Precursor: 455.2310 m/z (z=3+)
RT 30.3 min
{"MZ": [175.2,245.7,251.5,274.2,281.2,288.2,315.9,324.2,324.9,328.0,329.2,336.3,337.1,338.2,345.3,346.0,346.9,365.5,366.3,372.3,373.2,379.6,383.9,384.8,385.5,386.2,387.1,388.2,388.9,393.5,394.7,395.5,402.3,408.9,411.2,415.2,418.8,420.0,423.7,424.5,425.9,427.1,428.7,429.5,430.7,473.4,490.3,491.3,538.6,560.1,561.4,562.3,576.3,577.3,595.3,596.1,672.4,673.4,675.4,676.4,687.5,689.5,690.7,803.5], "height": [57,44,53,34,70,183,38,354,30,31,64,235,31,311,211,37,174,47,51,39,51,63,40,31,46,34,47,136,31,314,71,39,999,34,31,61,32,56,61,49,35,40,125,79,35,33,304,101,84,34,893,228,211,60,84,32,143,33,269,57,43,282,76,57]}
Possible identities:
  C(pam)TGNDLKC(cam)IIR (tentative, 40%)
Neutral mass: 1362.671 Da
What each peak is: y4 561.4; b7-H2O^2+ or y6-NH3^2+ 393.5; b6^2+ 338.2; y5 689.5; b6 675.4; y4 isotope 562.3; y5^2+ 345.3; y2 288.2; y5-NH3 672.4; b9^2+ 538.6; b10^2+ or y10^2+ 595.3; y5 isotope 690.7; b7 803.5; b6 isotope 676.4; y1 175.2; y5-NH3 isotope 673.4

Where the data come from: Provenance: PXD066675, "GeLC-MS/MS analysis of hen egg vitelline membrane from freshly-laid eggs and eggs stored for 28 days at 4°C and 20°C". Organism of origin: Gallus gallus. The study asks how the proteome of the hen egg vitelline membrane changes during 28 days of egg storage at 4 °C and at 20 °C. Membranes from freshly laid eggs and from stored eggs were pooled (six pools of four eggs per condition) and analysed by label-free GeLC-MS/MS in technical triplicate. Experimental condition: strain: Lohmann Tradition laying hens; material: egg vitelline membrane; time: 28 days storage; treatment: storage at 4 °C. Digestion protease: trypsin. The mass spectrometer was LTQ Orbitrap Velos. Fragment masses are of low resolution, good to about 0.5 m/z.